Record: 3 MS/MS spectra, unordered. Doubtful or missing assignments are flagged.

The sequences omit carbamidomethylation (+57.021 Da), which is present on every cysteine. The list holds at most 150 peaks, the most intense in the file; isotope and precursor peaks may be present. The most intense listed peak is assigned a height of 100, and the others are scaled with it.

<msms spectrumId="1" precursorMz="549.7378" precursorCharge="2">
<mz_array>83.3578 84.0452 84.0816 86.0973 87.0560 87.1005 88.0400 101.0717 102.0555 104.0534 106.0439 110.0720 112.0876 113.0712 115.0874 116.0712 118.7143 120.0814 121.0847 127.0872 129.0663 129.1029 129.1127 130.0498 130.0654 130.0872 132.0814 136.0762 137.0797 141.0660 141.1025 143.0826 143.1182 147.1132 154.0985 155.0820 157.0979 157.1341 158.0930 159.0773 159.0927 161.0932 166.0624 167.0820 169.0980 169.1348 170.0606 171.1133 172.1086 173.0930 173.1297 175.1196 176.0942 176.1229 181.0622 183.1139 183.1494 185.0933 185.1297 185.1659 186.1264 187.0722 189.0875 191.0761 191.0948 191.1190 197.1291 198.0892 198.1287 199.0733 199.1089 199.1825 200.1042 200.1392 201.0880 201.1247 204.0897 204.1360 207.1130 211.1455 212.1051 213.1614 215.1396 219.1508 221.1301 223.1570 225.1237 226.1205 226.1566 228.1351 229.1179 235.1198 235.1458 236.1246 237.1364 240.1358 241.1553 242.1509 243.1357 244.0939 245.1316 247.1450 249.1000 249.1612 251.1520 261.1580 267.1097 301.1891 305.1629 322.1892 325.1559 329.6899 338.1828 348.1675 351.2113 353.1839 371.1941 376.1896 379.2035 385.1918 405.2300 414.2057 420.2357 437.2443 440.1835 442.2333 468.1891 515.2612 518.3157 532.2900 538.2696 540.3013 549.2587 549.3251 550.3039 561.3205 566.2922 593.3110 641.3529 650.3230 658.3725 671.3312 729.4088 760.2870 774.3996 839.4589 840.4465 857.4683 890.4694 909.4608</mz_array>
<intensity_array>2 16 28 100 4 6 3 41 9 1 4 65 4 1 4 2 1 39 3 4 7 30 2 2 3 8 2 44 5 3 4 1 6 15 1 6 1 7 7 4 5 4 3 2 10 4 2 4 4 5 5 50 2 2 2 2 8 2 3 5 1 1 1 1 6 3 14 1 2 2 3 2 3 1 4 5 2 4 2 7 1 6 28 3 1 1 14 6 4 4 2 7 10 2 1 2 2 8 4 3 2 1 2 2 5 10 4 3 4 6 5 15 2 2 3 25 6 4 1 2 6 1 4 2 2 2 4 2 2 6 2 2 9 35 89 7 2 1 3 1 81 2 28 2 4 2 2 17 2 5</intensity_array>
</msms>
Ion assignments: no assignments
Call: unknown
Precursor neutral mass: 1097.461 Da

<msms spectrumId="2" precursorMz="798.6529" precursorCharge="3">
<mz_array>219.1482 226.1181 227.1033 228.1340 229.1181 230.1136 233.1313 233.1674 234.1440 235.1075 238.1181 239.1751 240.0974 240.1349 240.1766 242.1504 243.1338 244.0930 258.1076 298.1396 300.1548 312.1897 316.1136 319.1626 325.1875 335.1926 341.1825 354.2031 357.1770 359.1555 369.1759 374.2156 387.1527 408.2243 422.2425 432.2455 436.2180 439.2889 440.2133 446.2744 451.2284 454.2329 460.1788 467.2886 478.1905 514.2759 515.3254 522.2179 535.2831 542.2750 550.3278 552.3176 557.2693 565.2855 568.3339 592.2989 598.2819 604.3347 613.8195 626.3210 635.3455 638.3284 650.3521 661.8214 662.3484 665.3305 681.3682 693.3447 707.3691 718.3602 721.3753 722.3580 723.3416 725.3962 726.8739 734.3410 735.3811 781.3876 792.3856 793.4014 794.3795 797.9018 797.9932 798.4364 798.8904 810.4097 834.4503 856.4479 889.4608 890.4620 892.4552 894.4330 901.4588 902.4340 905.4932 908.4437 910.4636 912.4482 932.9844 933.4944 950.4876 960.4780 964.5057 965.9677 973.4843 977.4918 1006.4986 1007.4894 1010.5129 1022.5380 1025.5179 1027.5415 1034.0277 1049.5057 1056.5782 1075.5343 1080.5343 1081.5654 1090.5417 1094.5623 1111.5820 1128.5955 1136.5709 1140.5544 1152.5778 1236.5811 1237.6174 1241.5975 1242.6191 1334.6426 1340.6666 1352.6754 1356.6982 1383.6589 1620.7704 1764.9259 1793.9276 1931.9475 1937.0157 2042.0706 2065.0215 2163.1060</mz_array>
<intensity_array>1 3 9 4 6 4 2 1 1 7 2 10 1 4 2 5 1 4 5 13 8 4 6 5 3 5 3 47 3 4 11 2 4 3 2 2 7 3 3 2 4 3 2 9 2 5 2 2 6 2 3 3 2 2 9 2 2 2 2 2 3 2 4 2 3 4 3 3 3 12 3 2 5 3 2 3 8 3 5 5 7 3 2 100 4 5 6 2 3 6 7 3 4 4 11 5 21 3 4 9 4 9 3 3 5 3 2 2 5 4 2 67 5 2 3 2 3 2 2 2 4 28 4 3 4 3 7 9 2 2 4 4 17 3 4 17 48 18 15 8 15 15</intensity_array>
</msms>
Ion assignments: no assignments
Call: no peptide assigned
Precursor neutral mass: 2392.937 Da

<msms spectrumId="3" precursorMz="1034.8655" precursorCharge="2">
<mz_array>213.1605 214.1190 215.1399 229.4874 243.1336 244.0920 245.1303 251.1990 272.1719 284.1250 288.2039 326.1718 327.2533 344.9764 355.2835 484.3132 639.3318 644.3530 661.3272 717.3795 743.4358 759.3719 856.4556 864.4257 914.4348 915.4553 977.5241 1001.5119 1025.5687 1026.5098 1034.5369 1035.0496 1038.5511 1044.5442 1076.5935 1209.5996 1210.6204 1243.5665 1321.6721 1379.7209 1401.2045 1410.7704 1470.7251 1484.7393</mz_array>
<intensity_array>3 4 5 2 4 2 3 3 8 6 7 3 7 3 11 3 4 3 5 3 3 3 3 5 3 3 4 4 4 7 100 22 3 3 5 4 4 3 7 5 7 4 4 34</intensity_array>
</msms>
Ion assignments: no assignments
Call: no confident match
Precursor neutral mass: 2067.716 Da

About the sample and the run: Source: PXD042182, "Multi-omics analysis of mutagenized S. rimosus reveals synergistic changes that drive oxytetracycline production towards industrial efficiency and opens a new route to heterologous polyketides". Sample origin: Streptomyces rimosus subsp. rimosus. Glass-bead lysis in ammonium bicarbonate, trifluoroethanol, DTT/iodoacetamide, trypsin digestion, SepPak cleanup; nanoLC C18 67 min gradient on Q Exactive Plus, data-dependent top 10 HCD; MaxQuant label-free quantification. Digested with trypsin. The software merged each recognised isotope cluster into one peak at charge 1.